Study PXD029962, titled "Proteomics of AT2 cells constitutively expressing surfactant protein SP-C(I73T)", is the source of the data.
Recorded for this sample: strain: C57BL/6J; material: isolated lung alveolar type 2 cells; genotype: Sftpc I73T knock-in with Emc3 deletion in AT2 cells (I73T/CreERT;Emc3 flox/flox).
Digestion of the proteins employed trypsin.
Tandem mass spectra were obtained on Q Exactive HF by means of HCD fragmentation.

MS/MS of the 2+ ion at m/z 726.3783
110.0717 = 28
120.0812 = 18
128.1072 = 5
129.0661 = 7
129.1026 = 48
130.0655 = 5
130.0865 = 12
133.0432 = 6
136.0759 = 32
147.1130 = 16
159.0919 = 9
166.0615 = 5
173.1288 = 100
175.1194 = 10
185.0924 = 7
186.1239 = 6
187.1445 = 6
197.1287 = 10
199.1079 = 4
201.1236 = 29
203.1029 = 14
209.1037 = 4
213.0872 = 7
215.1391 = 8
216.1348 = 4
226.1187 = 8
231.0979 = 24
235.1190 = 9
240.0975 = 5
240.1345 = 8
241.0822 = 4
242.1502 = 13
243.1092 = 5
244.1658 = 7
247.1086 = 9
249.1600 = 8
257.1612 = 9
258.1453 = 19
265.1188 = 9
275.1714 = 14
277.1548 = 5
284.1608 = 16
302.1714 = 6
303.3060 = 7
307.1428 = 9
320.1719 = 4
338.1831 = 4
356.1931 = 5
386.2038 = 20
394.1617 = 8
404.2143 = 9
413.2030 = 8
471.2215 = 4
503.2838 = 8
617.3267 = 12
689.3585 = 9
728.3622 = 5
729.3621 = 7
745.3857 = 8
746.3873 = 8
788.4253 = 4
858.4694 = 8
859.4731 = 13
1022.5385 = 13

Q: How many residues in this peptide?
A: 12 amino acid residues.

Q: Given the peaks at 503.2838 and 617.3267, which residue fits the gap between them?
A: Spacing 114.0429 -> asparagine (N), residue mass 114.0429.

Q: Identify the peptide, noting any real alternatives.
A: SLTEYLQNVEQK
Est. probability: 99%
Runners-up: nothing close

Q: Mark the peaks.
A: {"173.1288": "a(2)+", "129.1026": "y(1)-H2O+", "136.0759": "Y immonium", "201.1236": "b(2)+", "231.0979": "TE internal", "386.2038": "y(3)-H2O+", "258.1453": "y(2)-NH3+", "284.1608": "b(3)-H2O+", "147.1130": "y(1)+", "275.1714": "y(2)+", "203.1029": "TE-CO internal", "242.1502": "LQ internal", "617.3267": "y(5)+", "130.0865": "y(1)-NH3+", "197.1287": "LT-H2O internal", "404.2143": "y(3)+", "257.1612": "y(2)-H2O+", "215.1391": "LT internal", "394.1617": "TEY internal", "249.1600": "YL-CO internal", "503.2838": "y(4)+", "413.2030": "b(4)-H2O+", "858.4694": "y(7)+", "745.3857": "y(6)+", "213.0872": "TE-H2O internal", "302.1714": "b(3)+", "187.1445": "LT-CO internal", "356.1931": "LQN internal", "728.3622": "y(6)-NH3+", "277.1548": "YL internal", "243.1092": "QN internal", "471.2215": "QNVE internal"}

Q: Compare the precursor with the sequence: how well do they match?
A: The calculated m/z is 726.3725, so the error is +8.0 ppm.